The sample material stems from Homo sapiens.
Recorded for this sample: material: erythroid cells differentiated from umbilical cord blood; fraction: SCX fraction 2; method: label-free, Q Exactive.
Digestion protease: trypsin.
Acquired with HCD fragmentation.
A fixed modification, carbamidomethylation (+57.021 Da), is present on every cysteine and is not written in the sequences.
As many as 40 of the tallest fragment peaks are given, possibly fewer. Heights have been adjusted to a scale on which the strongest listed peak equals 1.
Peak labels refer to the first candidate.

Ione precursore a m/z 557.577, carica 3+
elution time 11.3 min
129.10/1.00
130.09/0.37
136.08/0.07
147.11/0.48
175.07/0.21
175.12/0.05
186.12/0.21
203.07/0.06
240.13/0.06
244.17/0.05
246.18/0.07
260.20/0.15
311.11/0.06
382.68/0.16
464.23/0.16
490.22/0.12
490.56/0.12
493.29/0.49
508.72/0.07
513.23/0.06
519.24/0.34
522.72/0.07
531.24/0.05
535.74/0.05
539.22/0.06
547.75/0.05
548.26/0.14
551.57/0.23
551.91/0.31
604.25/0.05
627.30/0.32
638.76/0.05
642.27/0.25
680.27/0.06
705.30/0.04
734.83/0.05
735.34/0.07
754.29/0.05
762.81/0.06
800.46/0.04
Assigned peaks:
147.11 y1
464.23 y4
627.30 y5
382.68 y6(2+)
642.27 y11(2+)
734.83 y13(2+)
490.22 y13(3+)
519.24 y14(3+)
203.07 b2
604.25 b6
522.72 b10(2+)
762.81 b14(2+)
129.10 y1-18
130.09 y1-17
638.76 b12-18(2+)
754.29 b14-17(2+)
175.07 a2
551.57 parent-18(3+)
551.91 parent-17(3+)
186.12 int(GK)
136.08 immonium Y
490.56 y13(3+) 13C
Peptide matches:
  DSGKSEESSHYSTEK: very strong, 99%
PTMs: none
Molecular formula: C67H103N19O31
Protein match: Double-stranded RNA-specific adenosine deaminase (ADAR, P55265)
Species: Homo sapiens
Observed mass: 1669.709 Da
Order not fixed by the main ion series: G3-K4, S5-E6, E7-S9, S12-E14